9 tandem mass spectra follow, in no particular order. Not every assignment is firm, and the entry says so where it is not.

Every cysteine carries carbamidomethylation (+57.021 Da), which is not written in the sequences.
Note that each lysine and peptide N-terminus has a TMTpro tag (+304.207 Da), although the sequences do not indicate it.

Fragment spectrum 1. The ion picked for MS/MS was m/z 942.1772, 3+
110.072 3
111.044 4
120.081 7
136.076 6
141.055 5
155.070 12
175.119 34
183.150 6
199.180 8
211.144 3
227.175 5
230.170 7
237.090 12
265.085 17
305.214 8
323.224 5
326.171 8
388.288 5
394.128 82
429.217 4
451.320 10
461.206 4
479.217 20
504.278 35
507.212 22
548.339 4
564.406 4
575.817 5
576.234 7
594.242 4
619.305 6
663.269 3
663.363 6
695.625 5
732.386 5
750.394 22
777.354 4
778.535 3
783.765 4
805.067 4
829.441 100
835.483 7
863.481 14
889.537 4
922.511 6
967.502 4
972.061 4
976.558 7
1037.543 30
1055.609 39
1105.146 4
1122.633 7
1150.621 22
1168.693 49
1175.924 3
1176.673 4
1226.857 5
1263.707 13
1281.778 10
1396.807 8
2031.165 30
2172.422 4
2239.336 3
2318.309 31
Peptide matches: not identified
Measured neutral mass: 2823.510 Da

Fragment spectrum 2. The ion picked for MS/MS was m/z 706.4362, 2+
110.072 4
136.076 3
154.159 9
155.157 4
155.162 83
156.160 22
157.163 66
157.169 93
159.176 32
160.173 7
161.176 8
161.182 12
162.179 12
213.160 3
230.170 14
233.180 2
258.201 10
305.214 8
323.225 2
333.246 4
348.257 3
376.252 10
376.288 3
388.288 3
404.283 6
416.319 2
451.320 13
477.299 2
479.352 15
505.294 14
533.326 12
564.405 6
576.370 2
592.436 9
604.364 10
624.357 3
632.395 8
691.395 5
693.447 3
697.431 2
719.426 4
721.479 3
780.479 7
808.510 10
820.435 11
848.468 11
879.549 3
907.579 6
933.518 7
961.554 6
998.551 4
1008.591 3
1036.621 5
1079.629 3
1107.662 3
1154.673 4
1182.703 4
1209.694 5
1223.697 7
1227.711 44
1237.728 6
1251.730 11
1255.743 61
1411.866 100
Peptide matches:
1) VEVESLK [medium, 80%]
2) none of these [very low, 20%]
Measured neutral mass: 1410.858 Da
Ions assigned: 305.214 (tag ion); 376.288 (a(1)); 404.283 (b(1)); 451.320 (y(1)); 533.326 (b(2)); 564.405 (y(2)); 632.395 (b(3)); 697.431 (precursor-H2O 2+); 780.479 (y(4)); 848.468 (b(5)); 879.549 (y(5)); 961.554 (b(6)); 1008.591 (y(6)); 1411.866 (precursor)

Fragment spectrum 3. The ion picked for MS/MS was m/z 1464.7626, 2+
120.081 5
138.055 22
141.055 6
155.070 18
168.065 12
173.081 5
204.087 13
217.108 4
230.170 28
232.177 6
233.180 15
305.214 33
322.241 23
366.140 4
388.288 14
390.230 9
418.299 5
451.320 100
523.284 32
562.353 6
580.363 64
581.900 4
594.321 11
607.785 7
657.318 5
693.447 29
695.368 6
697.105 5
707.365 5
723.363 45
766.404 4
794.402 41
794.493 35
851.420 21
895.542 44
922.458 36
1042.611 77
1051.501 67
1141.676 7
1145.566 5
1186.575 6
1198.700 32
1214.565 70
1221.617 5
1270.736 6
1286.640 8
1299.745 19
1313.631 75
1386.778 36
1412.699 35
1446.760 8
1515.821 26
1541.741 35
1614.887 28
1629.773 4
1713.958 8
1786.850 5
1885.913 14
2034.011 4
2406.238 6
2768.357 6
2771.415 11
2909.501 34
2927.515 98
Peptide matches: unidentified
Measured neutral mass: 2927.511 Da

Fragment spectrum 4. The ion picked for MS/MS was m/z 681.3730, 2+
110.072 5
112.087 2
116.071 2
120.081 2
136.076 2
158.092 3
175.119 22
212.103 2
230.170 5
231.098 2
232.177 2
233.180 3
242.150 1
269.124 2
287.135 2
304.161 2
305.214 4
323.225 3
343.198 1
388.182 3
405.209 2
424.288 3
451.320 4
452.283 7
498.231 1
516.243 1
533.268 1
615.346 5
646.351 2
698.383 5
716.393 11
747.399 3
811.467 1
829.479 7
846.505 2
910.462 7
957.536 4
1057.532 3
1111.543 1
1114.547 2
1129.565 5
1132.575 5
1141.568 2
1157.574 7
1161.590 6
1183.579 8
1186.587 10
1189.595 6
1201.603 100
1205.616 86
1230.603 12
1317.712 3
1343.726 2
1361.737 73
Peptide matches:
1) FYTLQTER [high, 98%]
Modified residues: only the fixed ones
Molecular formula: C56[13C]7H97N13[15N]2O18
Cleavages seen: 7 of 7
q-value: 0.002
Measured neutral mass: 1360.731 Da
Residues whose order the peaks leave open: none
Ions assigned: 112.087 (imm. R-NH3); 120.081 (imm. F); 136.076 (imm. Y); 158.092 (y(1)-NH3); 175.119 (y(1)); 287.135 (y(2)-NH3); 304.161 (y(2)); 305.214 (tag ion); 343.198 (TLQ internal); 388.182 (y(3)-NH3); 405.209 (y(3)); 424.288 (a(1)); 452.283 (b(1)); 516.243 (y(4)-NH3); 533.268 (y(4)); 615.346 (b(2)); 646.351 (y(5)); 698.383 (b(3)-H2O); 716.393 (b(3)); 747.399 (y(6)); 811.467 (b(4)-H2O); 829.479 (b(4)); 910.462 (y(7)); 957.536 (b(5)); 1361.737 (precursor)

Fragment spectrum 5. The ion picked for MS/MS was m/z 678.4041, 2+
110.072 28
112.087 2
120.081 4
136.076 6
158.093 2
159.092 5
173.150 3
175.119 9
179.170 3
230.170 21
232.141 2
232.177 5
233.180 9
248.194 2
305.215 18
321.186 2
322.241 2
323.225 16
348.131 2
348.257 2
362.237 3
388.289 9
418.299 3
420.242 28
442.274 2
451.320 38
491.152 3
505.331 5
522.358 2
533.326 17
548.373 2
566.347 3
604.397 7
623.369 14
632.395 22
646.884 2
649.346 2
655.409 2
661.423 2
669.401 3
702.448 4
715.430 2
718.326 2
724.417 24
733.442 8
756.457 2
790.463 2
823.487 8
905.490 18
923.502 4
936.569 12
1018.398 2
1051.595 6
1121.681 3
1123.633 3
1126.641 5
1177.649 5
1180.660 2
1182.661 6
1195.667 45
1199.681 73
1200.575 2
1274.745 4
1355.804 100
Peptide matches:
1) DLVTGDK [fairly high, 95%]
Modified residues: only the fixed ones
Molecular formula: C47[13C]14H104N10[15N]4O19
Cleavages seen: 6 of 6
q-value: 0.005
Measured neutral mass: 1354.794 Da
Residues whose order the peaks leave open: none
Ions assigned: 305.215 (tag ion); 420.242 (b(1)); 451.320 (y(1)); 505.331 (a(2)); 533.326 (b(2)); 566.347 (y(2)); 604.397 (a(3)); 623.369 (y(3)); 632.395 (b(3)); 669.401 (precursor-H2O 2+); 715.430 (b(4)-H2O); 724.417 (y(4)); 733.442 (b(4)); 790.463 (b(5)); 823.487 (y(5)); 905.490 (b(6)); 936.569 (y(6)); 1355.804 (precursor)

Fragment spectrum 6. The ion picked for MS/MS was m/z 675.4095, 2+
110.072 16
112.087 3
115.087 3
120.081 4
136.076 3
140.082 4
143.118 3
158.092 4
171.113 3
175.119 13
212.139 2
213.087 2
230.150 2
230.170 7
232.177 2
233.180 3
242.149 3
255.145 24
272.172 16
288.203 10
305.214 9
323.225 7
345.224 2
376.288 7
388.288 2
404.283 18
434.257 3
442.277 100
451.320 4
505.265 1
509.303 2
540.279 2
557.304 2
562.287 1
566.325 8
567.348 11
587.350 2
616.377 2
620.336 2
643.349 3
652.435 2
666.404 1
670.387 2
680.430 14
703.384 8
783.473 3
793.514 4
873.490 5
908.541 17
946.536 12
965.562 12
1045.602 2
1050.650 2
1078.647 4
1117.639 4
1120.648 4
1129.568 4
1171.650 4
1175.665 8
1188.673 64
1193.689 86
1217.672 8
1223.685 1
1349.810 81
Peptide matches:
1) VYILDGIPR [high, 99%]
Modified residues: only the fixed ones
Molecular formula: C57[13C]7H105N13[15N]2O16
Cleavages seen: 8 of 8
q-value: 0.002
Measured neutral mass: 1348.804 Da
Residues whose order the peaks leave open: none
Ions assigned: 112.087 (imm. R-NH3); 136.076 (imm. Y); 143.118 (GI-CO internal); 158.092 (y(1)-NH3); 171.113 (GI internal); 175.119 (y(1)); 255.145 (y(2)-NH3); 272.172 (y(2)); 305.214 (tag ion); 376.288 (a(1)); 404.283 (b(1)); 442.277 (y(4)); 505.265 (YILD internal); 540.279 (y(5)-NH3); 557.304 (y(5)); 567.348 (b(2)); 652.435 (a(3)); 666.404 (precursor-H2O 2+); 670.387 (y(6)); 680.430 (b(3)); 783.473 (y(7)); 793.514 (b(4)); 908.541 (b(5)); 946.536 (y(8)); 965.562 (b(6)); 1050.650 (a(7)); 1078.647 (b(7)); 1349.810 (precursor)

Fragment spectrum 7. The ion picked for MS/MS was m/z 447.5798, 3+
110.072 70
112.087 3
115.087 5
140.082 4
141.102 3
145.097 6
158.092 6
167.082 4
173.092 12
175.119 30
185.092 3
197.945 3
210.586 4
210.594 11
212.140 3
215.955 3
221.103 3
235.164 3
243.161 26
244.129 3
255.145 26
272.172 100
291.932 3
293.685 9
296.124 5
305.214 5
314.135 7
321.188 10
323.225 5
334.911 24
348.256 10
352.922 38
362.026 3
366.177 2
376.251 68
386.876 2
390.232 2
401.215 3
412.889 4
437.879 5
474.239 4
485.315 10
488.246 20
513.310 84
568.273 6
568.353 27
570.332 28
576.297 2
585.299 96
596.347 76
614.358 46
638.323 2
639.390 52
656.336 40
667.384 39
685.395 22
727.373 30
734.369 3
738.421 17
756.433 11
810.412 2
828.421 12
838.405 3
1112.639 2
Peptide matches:
1) AHTAAPSEPR [high, 99%]
Modified residues: only the fixed ones
Molecular formula: C51[13C]7H94N16[15N]2O18
Cleavages seen: 9 of 9
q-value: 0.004
Measured neutral mass: 1339.718 Da
Residues whose order the peaks leave open: none
Ions assigned: 110.072 (imm. H); 112.087 (imm. R-NH3); 145.097 (TA-CO internal); 158.092 (y(1)-NH3); 167.082 (PS-H2O internal); 173.092 (TA internal); 175.119 (y(1)); 185.092 (PS internal); 244.129 (TAA internal); 255.145 (y(2)-NH3); 272.172 (y(2)); 296.124 (PSE-H2O internal); 305.214 (tag ion); 314.135 (PSE internal); 348.256 (a(1)); 376.251 (b(1)); 401.215 (y(3)); 474.239 (y(9)-H2O 2+); 485.315 (a(2)); 488.246 (y(4)); 513.310 (b(2)); 568.273 (y(5)-NH3); 585.299 (y(5)); 596.347 (b(3)-H2O); 614.358 (b(3)); 638.323 (y(6)-H2O); 656.336 (y(6)); 667.384 (b(4)-H2O); 685.395 (b(4)); 727.373 (y(7)); 738.421 (b(5)-H2O); 756.433 (b(5)); 810.412 (y(8)-H2O); 828.421 (y(8))

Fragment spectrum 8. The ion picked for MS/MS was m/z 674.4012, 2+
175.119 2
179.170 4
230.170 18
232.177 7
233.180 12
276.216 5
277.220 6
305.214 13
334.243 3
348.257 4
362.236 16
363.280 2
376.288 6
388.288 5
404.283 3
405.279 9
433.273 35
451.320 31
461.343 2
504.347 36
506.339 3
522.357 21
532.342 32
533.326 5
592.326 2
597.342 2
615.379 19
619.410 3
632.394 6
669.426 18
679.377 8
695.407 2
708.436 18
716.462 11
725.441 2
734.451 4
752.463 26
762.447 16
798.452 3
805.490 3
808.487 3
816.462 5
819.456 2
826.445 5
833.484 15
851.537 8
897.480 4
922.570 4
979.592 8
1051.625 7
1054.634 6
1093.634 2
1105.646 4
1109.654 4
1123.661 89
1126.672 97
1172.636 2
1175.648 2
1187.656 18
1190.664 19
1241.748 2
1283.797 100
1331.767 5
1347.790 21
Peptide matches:
1) GAVM[+15.9949]FAK [fairly high, 95%]
Modified residues: oxidation on M4
Molecular formula: C49[13C]14H104N10[15N]4O15S
Cleavages seen: 6 of 6
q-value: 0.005
Measured neutral mass: 1346.788 Da
Residues whose order the peaks leave open: none
Ions assigned: 305.214 (tag ion); 334.243 (a(1)); 362.236 (b(1)); 405.279 (a(2)); 433.273 (b(2)); 451.320 (y(1)); 504.347 (a(3)); 522.357 (y(2)); 532.342 (b(3)); 615.379 (b(4)-CH4SO); 669.426 (y(3)); 679.377 (b(4)); 752.463 (y(4)-CH4SO); 762.447 (b(5)-CH4SO); 798.452 (y(4)-H2O); 816.462 (y(4)); 826.445 (b(5)); 833.484 (b(6)-CH4SO); 851.537 (y(5)-CH4SO); 897.480 (b(6)); 922.570 (y(6)-CH4SO); 1347.790 (precursor)

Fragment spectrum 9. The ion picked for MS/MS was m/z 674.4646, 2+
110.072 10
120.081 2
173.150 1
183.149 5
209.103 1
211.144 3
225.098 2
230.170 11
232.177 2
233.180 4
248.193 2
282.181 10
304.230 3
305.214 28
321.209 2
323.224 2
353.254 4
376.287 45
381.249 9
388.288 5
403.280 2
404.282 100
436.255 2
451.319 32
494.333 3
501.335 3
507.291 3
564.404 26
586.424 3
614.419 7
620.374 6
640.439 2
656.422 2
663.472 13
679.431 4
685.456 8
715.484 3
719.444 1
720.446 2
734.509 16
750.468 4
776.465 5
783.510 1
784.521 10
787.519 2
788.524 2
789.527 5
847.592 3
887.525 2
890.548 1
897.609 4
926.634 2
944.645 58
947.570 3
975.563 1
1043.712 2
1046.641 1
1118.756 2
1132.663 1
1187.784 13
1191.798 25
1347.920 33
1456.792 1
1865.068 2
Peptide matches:
1) VPIAVLK [fairly high, 95%]
Modified residues: only the fixed ones
Molecular formula: C52[13C]14H116N10[15N]4O14
Cleavages seen: 6 of 6
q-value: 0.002
Measured neutral mass: 1346.915 Da
Residues whose order the peaks leave open: none
Ions assigned: 183.149 (PI-CO internal); 211.144 (PI internal); 282.181 (PIA internal); 305.214 (tag ion); 376.287 (a(1)); 381.249 (PIAV internal); 404.282 (b(1)); 451.319 (y(1)); 494.333 (PIAVL internal); 501.335 (b(2)); 564.404 (y(2)); 586.424 (a(3)); 614.419 (b(3)); 663.472 (y(3)); 685.456 (b(4)); 734.509 (y(4)); 784.521 (b(5)); 847.592 (y(5)); 897.609 (b(6)); 944.645 (y(6)); 1347.920 (precursor)

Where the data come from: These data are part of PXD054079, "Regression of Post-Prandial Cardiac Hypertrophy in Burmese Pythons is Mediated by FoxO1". The sample derives from Python bivittatus. Protease: trypsin. The instrument was Q Exactive HF-X. Charge deconvolution was applied to those fragments whose charge was readable.